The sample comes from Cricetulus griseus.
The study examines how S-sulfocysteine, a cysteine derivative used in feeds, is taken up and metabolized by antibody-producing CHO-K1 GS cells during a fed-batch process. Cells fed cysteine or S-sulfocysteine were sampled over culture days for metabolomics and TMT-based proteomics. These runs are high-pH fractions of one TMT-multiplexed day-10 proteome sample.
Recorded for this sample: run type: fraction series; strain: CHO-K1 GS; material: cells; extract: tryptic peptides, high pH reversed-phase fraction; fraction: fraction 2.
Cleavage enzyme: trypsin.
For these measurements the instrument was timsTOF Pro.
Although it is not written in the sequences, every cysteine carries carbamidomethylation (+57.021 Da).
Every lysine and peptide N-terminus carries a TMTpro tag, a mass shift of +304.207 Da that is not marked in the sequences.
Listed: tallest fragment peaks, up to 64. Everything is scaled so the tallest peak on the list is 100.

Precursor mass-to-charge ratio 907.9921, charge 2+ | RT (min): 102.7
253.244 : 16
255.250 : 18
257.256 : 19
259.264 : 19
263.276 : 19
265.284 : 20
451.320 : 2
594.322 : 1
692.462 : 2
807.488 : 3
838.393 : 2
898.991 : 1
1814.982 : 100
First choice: SMAEDAVDAAVK [strong]
Mods: only the fixed ones
Chemical formula: C65[13C]14H133N15[15N]4O26S
Mass error: -2.4 ppm
Intensity explained: 50%
Cleavages seen: 5 of 11
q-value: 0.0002
Protein match: Glycerol-3-phosphate dehydrogenase (Gpd2, G3HT22)
Position in protein: 442-453
Taxon: Cricetulus griseus
Observed mass: 1813.970 Da
Ions assigned: y1 at 451.320 | b3 at 594.322 | y4 at 692.462 | y5 at 807.488 | b5 at 838.393 | precursor-H2O²⁺ at 898.991 | precursor at 1814.982